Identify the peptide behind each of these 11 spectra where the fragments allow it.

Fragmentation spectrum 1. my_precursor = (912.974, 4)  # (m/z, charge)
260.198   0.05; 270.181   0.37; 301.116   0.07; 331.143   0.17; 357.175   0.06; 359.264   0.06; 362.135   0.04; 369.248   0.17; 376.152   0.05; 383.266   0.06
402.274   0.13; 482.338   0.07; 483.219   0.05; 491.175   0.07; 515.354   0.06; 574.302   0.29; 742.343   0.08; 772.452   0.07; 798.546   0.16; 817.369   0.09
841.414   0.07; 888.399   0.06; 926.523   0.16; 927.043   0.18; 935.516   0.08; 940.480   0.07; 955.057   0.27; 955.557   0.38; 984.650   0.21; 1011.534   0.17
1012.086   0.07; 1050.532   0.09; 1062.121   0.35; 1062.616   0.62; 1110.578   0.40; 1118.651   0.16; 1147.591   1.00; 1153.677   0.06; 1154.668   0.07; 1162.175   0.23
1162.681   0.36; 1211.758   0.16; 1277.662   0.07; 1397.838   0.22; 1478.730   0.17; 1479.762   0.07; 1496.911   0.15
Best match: AVVVLDGQDNVLYSELVNEITTEPN[Deamidated]YDAALAALK, probability 0.90
Fragment matches:
- y2, 260.198
- b3, 270.181
- int DGQ, 301.116
- int NEI, 357.175
- b4, 369.248
- int PN[Deamidated]Y, 376.152
- y4, 402.274
- b5, 482.338
- int PN[Deamidated]YD, 491.175
- y5, 515.354
- y11 2+, 574.302
- y8, 772.452
- y9, 935.516
- y10, 1050.532
- b11, 1110.578
- y11, 1147.591
- y14, 1478.730

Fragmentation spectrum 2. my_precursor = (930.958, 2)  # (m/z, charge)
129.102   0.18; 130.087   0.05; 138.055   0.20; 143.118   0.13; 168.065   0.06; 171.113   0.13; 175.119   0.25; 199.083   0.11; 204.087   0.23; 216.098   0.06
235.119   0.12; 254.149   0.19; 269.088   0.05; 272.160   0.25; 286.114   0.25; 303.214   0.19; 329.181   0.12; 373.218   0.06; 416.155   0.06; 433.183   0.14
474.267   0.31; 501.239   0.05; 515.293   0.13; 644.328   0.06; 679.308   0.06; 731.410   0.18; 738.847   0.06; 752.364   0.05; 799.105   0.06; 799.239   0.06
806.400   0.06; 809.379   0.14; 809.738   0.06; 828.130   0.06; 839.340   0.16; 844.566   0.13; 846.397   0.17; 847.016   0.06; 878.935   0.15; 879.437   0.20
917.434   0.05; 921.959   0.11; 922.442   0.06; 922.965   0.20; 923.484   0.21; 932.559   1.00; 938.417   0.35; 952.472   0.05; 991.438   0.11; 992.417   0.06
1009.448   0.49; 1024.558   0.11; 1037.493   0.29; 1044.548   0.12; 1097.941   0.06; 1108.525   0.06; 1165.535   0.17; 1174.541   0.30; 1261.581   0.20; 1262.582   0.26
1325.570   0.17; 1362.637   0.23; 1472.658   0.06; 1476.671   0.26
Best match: GITINTSHVEYD[Carbamidomethyl]TPTR, probability 0.60; alternatively GITINTSHVE[Carbamidomethyl]YDTPTR, probability 0.15
Fragment matches (top candidate):
- a2, 143.118
- b2, 171.113
- y1, 175.119
- b3-H2O, 254.149
- b3, 272.160
- int TIN, 329.181
- y3, 373.218
- y4, 474.267
- y12 2+, 738.847
- y6, 809.379
- precursor-H2O 2+, 921.959
- precursor-NH3 2+, 922.442
- b9, 923.484
- y7, 938.417
- y8, 1037.493
- y9, 1174.541
- y10, 1261.581
- y10 iso1, 1262.582
- y11, 1362.637
- y12, 1476.671

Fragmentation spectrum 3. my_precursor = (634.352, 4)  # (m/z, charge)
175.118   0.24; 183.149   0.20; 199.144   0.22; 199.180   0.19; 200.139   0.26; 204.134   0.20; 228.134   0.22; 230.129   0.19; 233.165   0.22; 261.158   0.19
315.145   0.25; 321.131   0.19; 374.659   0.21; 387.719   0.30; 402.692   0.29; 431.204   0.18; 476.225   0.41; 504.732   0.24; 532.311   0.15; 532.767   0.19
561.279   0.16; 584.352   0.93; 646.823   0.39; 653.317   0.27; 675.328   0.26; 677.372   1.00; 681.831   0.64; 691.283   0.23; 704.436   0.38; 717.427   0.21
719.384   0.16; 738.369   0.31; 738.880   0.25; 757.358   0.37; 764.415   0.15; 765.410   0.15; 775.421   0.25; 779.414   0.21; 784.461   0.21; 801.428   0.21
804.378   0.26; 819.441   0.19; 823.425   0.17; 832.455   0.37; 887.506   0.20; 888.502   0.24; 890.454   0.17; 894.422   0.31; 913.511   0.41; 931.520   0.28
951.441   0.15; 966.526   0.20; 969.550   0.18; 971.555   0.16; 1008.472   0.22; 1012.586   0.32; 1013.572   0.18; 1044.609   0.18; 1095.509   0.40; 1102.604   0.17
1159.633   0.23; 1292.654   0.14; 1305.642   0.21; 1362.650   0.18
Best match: VVSGGTHNHLFLLDLVDK[Carbamidomethyl]NLTGK, probability 0.40
Fragment matches:
- b2, 199.144
- y2, 204.134
- y5, 532.311
- y6, 717.427
- y21 3+, 779.414
- y7, 832.455
- y8-H2O, 913.511
- y8, 931.520
- y9, 1044.609
- y10, 1159.633

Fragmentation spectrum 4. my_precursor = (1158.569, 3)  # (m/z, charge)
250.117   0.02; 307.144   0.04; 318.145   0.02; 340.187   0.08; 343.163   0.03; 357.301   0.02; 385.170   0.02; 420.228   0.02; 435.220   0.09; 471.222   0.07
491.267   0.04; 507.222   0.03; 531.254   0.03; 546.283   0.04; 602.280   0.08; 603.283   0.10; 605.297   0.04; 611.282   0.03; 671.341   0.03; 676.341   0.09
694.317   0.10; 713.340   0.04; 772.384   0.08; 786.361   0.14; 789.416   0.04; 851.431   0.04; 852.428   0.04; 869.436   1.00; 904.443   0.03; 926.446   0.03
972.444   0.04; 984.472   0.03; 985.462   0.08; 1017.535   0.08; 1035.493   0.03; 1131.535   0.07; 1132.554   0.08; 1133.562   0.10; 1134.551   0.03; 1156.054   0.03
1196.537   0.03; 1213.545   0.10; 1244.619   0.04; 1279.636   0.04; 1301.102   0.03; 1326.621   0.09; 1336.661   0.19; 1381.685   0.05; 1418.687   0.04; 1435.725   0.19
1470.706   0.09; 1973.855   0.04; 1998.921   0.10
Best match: FAASATYPPFESLDANN[Deamidated]KIVGFDIDLANALC[Carbamidomethyl]K, probability 0.45; alternatively FAASATYPPFESLDAN[Deamidated]NKIVGFDIDLANALC[Carbamidomethyl]K, probability 0.40
Fragment matches (top candidate):
- y2, 307.144
- y3, 420.228
- int PPFE, 471.222
- y4, 491.267
- b6-H2O, 531.254
- y5, 605.297
- int PPFESL, 671.341
- y6, 676.341
- b7-H2O, 694.317
- y7, 789.416
- y8, 904.443
- y9, 1017.535
- b10-H2O, 1035.493
- y10, 1132.554
- y10 iso1, 1133.562
- y11, 1279.636
- y12, 1336.661
- y25 2+, 1381.685
- y13-NH3, 1418.687
- y13, 1435.725

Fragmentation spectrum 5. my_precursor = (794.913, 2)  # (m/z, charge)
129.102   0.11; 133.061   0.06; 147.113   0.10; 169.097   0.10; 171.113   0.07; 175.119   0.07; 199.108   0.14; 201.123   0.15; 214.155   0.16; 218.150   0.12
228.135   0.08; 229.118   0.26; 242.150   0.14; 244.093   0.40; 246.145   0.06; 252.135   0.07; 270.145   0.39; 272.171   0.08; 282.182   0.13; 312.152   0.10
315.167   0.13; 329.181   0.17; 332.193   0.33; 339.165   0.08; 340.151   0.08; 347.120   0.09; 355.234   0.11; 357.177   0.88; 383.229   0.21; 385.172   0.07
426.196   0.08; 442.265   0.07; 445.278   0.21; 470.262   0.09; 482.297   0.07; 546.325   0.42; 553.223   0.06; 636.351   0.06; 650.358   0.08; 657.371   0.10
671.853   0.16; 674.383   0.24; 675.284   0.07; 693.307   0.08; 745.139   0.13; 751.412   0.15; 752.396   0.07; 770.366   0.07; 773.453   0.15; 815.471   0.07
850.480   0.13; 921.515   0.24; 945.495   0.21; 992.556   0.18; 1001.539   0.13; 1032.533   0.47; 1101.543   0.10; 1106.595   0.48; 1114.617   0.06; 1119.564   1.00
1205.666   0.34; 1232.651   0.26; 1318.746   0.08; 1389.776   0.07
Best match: IDQLSSD[Carbamidomethyl]VQTLNAK, probability 0.90
Fragment matches:
- y1-H2O, 129.102
- y1, 147.113
- a2, 201.123
- int QL-CO, 214.155
- y2, 218.150
- int VQ, 228.135
- b2, 229.118
- int QL, 242.150
- int DQ, 244.093
- y3-NH3, 315.167
- a3, 329.181
- y3, 332.193
- b3-H2O, 339.165
- b3-NH3, 340.151
- int SSD[Carbamidomethyl], 347.120
- b3, 357.177
- a4, 442.265
- y4, 445.278
- b4, 470.262
- y5, 546.325
- y12-H2O 2+, 671.853
- y6, 674.383
- y7, 773.453
- y8, 945.495
- y9, 1032.533
- y10, 1119.564
- y11, 1232.651

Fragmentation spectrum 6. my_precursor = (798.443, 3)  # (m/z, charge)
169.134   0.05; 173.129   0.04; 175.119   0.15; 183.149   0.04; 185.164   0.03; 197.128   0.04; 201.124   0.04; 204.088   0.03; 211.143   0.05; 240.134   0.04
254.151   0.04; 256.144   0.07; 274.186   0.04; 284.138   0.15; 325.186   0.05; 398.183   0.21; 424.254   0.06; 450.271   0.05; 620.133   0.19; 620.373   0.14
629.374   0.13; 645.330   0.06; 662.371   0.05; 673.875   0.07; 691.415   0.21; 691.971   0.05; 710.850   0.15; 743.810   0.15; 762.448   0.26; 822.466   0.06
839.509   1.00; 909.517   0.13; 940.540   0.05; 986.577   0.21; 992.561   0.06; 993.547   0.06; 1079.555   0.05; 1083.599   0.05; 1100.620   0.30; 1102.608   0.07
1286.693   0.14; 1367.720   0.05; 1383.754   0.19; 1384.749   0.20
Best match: [Carbamidomethyl]-LPVGPVAAFTPWNFPINQIVR, probability 0.45
Fragment matches:
- int PV-CO, 169.134
- y1, 175.119
- int PI-CO, 183.149
- int PV, 197.128
- int PI, 211.143
- int PVG, 254.151
- int PW-CO, 256.144
- y2, 274.186
- int PW, 284.138
- int PIN, 325.186
- int PWN, 398.183
- b4, 424.254
- int PVGPV, 450.271
- b6, 620.373
- y5, 629.374
- b7, 691.415
- b8, 762.448
- y7, 839.509
- b9, 909.517
- y8, 986.577
- b10-H2O, 992.561
- y9-NH3, 1083.599
- y9, 1100.620
- y10, 1286.693
- y11, 1383.754
- y11 iso1, 1384.749

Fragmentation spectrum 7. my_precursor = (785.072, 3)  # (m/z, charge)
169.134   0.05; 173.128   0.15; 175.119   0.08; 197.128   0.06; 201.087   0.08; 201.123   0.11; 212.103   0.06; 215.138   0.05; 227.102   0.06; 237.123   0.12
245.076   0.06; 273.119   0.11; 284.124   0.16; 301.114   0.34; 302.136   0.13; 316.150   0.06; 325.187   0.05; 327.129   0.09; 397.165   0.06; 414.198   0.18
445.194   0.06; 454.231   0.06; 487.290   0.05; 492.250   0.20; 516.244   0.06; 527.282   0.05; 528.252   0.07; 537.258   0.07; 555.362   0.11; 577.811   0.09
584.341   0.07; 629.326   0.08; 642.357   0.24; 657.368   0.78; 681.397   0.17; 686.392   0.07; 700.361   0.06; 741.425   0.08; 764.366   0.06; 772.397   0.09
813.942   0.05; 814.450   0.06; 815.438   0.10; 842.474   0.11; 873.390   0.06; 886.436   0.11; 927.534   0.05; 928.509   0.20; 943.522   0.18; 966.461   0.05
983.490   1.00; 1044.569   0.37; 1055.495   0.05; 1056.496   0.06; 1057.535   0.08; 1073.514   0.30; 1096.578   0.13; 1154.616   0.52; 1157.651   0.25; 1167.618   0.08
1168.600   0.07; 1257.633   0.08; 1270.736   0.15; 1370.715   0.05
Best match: unassigned

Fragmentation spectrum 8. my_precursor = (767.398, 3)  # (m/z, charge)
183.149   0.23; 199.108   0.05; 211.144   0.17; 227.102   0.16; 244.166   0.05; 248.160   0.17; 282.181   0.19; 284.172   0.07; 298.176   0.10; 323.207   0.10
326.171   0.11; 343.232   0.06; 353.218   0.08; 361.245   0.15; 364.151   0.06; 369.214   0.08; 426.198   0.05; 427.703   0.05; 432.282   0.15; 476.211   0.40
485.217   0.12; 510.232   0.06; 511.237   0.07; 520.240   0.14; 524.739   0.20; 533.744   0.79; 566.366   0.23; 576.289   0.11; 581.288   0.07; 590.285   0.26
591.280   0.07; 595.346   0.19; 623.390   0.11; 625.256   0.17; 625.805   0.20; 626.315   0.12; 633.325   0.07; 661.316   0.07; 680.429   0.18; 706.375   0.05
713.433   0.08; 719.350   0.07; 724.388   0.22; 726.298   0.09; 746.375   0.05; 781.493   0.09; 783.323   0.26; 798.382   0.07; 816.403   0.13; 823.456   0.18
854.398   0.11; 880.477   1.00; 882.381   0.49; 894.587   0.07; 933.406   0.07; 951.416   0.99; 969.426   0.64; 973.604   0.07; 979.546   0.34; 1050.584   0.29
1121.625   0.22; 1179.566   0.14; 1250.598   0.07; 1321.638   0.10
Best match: LSDH[Carbamidomethyl]DTGVSPLAAVGVEYALTK, probability 0.30; alternatively [Carbamidomethyl]-LSDHDTGVSPLAAVGVEYALTK, probability 0.25; alternatively LSD[Carbamidomethyl]HDTGVSPLAAVGVEYALTK, probability 0.10
Fragment matches (top candidate):
- int PL-CO, 183.149
- int PL, 211.144
- y2, 248.160
- int PLA, 282.181
- y5 2+, 298.176
- y3-H2O, 343.232
- int PLAA, 353.218
- y3, 361.245
- int EYA, 364.151
- int SPLA, 369.214
- y4, 432.282
- b9-H2O 2+, 476.211
- b9 2+, 485.217
- b4, 510.232
- b10-H2O 2+, 524.739
- b10 2+, 533.744
- b11 2+, 590.285
- y5, 595.346
- b5, 625.256
- b12 2+, 625.805
- b13 2+, 661.316
- y6-H2O, 706.375
- y6, 724.388
- b7, 783.323
- y7, 823.456
- y8, 880.477
- b9-H2O, 951.416
- b9, 969.426
- y9, 979.546
- y10, 1050.584
- y11, 1121.625
- b11, 1179.566
- b12, 1250.598
- b13, 1321.638

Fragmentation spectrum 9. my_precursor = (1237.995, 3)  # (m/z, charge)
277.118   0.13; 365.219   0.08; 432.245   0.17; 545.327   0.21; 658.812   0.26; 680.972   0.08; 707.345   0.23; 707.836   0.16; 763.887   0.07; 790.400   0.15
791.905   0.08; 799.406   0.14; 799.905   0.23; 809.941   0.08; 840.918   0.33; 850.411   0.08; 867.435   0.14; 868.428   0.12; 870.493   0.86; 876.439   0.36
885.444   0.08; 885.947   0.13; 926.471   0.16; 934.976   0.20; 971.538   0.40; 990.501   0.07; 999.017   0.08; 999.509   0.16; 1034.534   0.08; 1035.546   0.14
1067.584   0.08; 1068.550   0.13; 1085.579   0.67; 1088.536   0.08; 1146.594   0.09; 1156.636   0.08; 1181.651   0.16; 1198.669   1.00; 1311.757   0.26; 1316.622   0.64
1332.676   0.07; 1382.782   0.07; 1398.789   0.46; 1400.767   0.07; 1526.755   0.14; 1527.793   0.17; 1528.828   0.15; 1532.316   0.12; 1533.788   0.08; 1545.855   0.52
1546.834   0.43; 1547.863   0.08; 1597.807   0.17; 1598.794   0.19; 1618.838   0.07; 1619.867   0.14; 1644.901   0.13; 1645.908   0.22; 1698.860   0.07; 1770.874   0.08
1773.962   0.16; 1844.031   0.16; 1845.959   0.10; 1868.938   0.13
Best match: no confident match

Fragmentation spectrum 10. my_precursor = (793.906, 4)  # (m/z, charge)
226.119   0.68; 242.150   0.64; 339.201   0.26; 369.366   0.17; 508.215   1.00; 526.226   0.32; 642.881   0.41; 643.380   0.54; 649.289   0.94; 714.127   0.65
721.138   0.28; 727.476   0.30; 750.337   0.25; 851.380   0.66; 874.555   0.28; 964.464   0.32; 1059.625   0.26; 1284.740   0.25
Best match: GALVDAVVNAVEHYSELTPQLLTTGGTSDGR via the M+2 peak, probability 0.45; alternatively GALVDAVVN[Deamidated]AVEHYSELTPQLLTTGGTSDGR via the M+1 peak, probability 0.10
Fragment matches (top candidate):
- b3, 242.150
- int PQL, 339.201
- y7, 649.289
- y8, 750.337
- y9, 851.380
- y10, 964.464

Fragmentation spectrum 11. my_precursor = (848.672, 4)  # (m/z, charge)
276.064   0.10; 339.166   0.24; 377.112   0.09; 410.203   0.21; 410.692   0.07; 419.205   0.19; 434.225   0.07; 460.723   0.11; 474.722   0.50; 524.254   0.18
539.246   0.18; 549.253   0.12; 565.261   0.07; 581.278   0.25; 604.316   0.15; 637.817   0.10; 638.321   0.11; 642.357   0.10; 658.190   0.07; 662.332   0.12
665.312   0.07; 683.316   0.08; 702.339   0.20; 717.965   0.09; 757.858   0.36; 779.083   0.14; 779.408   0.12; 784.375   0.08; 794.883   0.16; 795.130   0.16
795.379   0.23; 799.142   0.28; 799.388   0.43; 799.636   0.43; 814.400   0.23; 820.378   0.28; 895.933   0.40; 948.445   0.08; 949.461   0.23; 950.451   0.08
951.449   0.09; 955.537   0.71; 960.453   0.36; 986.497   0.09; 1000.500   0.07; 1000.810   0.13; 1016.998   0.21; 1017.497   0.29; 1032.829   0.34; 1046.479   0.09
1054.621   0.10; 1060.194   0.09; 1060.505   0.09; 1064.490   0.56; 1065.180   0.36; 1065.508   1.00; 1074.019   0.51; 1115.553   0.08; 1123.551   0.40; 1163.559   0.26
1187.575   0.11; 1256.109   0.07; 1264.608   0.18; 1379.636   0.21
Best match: unknown

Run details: Digest: trypsin. Acquired on Q Exactive HF with HCD.